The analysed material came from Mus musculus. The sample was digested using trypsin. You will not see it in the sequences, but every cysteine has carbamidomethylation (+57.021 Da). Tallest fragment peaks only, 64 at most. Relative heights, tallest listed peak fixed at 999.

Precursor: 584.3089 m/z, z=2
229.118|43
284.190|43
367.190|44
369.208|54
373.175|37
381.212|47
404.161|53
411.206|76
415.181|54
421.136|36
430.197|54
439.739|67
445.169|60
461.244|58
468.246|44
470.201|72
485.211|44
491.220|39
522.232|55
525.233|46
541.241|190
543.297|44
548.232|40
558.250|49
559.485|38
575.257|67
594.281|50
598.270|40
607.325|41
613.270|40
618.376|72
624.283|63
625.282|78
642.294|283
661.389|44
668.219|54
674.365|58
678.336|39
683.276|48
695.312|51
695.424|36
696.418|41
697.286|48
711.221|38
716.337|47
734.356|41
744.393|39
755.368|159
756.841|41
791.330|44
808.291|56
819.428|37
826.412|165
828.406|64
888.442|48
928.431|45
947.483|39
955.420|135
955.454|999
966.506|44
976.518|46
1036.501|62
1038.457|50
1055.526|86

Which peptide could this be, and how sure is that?
LVEAITCFSK (99%)

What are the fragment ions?
y3 381.212; y4 541.241; y5 642.294; y6 755.368; y7 826.412; y8 955.454; y5-H2O 624.283; y9-H2O 1036.501; internal VE 229.118

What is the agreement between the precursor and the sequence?
Since the calculated m/z is 584.3075, the error works out to +2.3 ppm.

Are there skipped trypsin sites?
No missed sites.

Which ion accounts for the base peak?
That peak, m/z 955.454, is y8: the last 8 residues (EAITCFSK), charge 1+.

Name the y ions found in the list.
y3, y4, y5, y6, y7 and y8.